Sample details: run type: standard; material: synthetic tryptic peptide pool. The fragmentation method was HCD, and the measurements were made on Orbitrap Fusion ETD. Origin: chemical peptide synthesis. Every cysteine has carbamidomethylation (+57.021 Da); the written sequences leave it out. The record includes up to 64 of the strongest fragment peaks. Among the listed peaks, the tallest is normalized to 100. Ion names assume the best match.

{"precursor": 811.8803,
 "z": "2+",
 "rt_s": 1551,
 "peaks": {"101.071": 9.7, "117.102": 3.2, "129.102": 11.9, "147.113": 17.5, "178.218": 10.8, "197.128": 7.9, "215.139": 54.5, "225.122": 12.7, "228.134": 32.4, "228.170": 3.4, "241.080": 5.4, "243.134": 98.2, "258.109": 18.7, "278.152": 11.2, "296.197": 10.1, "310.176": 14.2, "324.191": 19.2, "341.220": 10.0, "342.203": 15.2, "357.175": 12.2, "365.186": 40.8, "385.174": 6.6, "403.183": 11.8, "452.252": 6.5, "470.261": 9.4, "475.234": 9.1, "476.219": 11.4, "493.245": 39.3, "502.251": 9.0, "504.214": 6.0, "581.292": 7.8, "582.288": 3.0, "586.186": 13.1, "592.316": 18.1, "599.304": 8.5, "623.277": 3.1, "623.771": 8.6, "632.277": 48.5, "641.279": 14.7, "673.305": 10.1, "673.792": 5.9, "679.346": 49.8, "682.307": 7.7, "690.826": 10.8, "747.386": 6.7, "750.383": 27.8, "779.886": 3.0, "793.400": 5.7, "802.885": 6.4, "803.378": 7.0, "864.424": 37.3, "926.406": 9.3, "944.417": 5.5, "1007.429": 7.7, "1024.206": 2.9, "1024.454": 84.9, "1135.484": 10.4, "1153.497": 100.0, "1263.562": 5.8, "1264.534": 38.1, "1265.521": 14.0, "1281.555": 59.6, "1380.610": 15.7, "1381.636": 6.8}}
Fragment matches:
  147.11 y1
  278.15 y2
  365.19 y3
  493.25 y4
  592.32 y5
  679.35 y6
  750.38 y7
  864.42 y8
  1024.45 y9
  1153.50 y10
  1281.56 y11
  641.28 y11++
  243.13 b2
  342.20 b3
  470.26 b4
  599.30 b5
  944.42 b8
  129.10 y1-H2O
  475.23 y4-H2O
  476.22 y4-NH3
  1007.43 y9-NH3
  504.21 y9-NH3++
  1135.48 y10-H2O
  1264.53 y11-NH3
  632.28 y11-H2O++
  682.31 y12-NH3++
  225.12 b2-H2O
  324.19 b3-H2O
  452.25 b4-H2O
  581.29 b5-H2O
  926.41 b8-H2O
  215.14 a2
  228.13 int(VQ)
  258.11 int(QE)
  341.22 int(LVQ)
  357.18 int(VQE)
  101.07 Q immonium
  582.29 b5-H2O isotope
  1265.52 y11-NH3 isotope
Sequences that fit: {"ELVQECNASVQSMK": "99%"}
Formula: C65H111N19O25S2; Precursor mass error: +1.3 ppm; Share of listed intensity explained: 84%; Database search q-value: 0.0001; Observed mass: 1621.746 Da